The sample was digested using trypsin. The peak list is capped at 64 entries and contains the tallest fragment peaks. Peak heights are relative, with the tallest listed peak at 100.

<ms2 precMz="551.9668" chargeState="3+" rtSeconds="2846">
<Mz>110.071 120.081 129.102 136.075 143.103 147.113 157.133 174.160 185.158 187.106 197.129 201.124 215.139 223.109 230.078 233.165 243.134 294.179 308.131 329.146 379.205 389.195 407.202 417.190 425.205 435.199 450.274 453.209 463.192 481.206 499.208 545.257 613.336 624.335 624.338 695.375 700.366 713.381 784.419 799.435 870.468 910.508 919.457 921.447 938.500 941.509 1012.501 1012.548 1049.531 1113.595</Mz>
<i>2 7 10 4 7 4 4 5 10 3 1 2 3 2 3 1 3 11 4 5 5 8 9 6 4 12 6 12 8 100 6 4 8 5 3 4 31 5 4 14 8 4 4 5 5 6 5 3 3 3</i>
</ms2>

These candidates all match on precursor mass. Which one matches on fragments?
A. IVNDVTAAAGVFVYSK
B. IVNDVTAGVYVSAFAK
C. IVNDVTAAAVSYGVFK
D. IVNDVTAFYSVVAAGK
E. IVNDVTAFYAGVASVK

The answer is C. Count of matched b and y ions: 8 for A, 5 for B, 13 for C, 5 for D and 5 for E.

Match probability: 0.99
Annotation:
  120.08 F immonium
  129.10 y1-H2O
  136.08 Y immonium
  147.11 y1
  197.13 y3^2
  294.18 y2
  329.15 internal VND
  425.21 b4-NH3
  450.27 y4
  613.34 y5
  624.34 b6-H2O
  695.38 b7-H2O
  700.37 y6
  713.38 b7
  784.42 b8
  799.44 y7
  870.47 y8
  941.51 y9
  1012.55 y10
  1113.60 y11